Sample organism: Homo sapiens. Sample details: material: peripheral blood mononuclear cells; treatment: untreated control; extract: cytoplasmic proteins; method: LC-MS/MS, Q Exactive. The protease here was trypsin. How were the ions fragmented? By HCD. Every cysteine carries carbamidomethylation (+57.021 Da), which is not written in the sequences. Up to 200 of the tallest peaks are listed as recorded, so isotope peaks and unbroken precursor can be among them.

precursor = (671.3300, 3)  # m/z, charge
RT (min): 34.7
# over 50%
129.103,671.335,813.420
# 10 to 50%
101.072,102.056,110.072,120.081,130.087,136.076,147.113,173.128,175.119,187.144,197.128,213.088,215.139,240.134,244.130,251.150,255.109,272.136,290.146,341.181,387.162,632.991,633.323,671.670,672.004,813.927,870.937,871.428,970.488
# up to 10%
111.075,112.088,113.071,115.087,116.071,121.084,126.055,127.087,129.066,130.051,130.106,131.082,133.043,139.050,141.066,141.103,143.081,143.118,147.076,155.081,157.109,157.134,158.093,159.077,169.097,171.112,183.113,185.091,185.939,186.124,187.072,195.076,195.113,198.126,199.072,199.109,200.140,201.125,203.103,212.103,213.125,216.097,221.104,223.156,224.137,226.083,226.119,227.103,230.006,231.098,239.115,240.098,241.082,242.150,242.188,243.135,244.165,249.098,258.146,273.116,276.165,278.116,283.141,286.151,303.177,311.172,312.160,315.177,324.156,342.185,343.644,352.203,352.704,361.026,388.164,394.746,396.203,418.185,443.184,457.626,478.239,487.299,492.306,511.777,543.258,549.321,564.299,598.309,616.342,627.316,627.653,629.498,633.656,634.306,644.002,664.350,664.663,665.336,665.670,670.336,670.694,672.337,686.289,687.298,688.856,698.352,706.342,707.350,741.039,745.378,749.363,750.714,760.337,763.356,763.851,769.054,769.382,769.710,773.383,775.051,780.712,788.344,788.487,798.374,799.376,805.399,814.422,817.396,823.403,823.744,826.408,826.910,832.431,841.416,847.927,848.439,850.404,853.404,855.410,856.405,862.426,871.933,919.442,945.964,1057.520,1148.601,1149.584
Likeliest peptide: DRN(deam)GNQLRSPQEEALQR 0.90
Mods: deamidation on N3
Precursor mass error: -7.4 ppm
Bond coverage: 12 of 16
From protein: Rho guanine nucleotide exchange factor 2 (ARHGEF2, Q92974)
Protein's organism: Homo sapiens
Precursor neutral mass: 2010.968 Da
Residues the ladder does not order: G4-Q6, P10-Q11, A14-L15
Assigned peaks: 671.335 is precursor^3+ | 813.420 is y14^2+ | 671.670 is precursor^3+ iso1 | 175.119 is y1 | 387.162 is b3 | 101.072 is Imm-Q | 672.004 is precursor^3+ iso2 | 813.927 is y14^2+ iso1 | 102.056 is Imm-E | 632.991 is y16^3+ | 272.136 is b2 | 870.937 is y15^2+ | 633.323 is y16^3+ iso1 | 255.109 is b2-17 | 970.488 is y8 | 763.356 is b13^2+ | 814.422 is y14^2+ iso2 | 158.093 is y1-17 | 616.342 is y5 | 1057.520 is y9 | 112.088 is Imm-R-17 | 919.442 is b16^2+ | 672.337 is precursor^3+ iso3 | 862.426 is y15-17^2+ | 634.306 is b11^2+ | 633.656 is y16^3+ iso2 | 665.336 is precursor-18^3+ | 478.239 is b8^2+ | 745.378 is y6 | 856.405 is y7-17 | 799.376 is b7 | 665.670 is precursor-18^3+ iso1 | 303.177 is y2 | 855.410 is b15^2+ | 763.851 is b13^2+ iso1 | 598.309 is y10-18^2+ | 487.299 is y4 | 286.151 is y2-17 | 686.289 is b6 | 687.298 is b6 iso1 | 388.164 is b3 iso1 | 343.644 is b6^2+ | 157.109 is y1-18